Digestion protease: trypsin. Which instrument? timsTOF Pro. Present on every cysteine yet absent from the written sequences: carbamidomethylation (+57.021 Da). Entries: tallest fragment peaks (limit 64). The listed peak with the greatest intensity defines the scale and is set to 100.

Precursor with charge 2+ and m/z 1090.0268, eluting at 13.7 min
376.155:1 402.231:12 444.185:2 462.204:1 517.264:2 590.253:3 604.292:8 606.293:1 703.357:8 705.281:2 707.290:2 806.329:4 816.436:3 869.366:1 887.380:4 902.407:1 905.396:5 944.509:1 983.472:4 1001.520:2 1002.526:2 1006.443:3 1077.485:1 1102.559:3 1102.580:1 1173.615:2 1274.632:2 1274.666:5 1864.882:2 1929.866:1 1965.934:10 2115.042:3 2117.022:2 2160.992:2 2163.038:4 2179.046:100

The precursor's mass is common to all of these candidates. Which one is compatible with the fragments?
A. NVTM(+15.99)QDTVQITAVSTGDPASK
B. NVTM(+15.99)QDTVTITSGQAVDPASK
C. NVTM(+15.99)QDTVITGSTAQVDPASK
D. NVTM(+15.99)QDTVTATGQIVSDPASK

NVTM(+15.99)QDTVTATGQIVSDPASK, labeled D.

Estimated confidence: 99%
Fragment assignments: {"y4": 402.231, "b4-H2O": 444.185, "b4": 462.204, "y5": 517.264, "b5": 590.253, "y6": 604.292, "y7": 703.357, "b6": 705.281, "b7": 806.329, "y8": 816.436, "b8-H2O": 887.380, "b8": 905.396, "y9": 944.509, "y19 2+": 983.472, "y10": 1001.520, "b9": 1006.443, "b10": 1077.485, "y11": 1102.580, "y12": 1173.615, "y13": 1274.666, "y18": 1864.882, "y19": 1965.934, "p": 2179.046}